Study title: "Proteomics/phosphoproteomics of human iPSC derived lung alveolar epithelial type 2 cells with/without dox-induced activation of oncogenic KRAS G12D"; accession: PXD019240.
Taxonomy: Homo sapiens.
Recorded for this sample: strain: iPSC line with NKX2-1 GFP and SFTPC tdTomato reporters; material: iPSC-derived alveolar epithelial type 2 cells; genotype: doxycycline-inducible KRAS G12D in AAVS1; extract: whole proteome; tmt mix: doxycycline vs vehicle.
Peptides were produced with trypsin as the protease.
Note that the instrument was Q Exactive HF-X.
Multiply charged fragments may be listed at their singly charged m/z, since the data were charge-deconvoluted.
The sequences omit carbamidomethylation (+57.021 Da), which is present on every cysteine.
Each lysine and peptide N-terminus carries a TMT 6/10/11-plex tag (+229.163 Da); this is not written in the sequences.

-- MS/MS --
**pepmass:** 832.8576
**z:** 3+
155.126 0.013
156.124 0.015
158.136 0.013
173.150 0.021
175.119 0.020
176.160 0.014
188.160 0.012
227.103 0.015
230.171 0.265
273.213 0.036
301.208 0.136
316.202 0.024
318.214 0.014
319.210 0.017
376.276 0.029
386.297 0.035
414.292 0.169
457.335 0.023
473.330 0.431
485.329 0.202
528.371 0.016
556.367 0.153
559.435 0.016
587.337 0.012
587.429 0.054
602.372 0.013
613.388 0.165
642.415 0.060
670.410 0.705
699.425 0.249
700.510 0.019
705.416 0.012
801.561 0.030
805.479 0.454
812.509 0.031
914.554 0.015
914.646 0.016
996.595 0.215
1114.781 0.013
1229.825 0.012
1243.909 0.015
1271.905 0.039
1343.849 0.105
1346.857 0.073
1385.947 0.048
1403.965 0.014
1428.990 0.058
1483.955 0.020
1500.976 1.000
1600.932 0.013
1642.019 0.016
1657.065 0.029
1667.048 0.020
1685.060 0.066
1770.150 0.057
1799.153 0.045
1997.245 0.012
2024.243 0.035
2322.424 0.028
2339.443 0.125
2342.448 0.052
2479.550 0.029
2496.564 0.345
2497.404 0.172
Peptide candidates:
  KITIKNDPSLPEPK (very high)
Formula: C103[13C]16H202N22[15N]4O30
Calculated mass: 2495.5498 Da
Error: +0.5 ppm
Cleavages seen: 12 of 13
Species: Homo sapiens
Residues the ladder does not order: P8-S9
Labelled peaks:
b(7)	1500.976
y(2)	473.330
parent	2496.564
tag ion	230.171
y(4)	699.425
y(7)	996.595
b(9)	1685.060
b(1)	587.429
b(6)	1385.947
b(5)	1271.905
b(12)	2024.243
y(5)	812.509
b(3)	801.561
a(9)	1657.065
y(1)	376.276
b(7)-NH3	1483.955
b(9)-H2O	1667.048
b(2)	700.510
b(4)	914.646
a(1)	559.435
a(5)	1243.909
y(3)	602.372
internal KND	587.337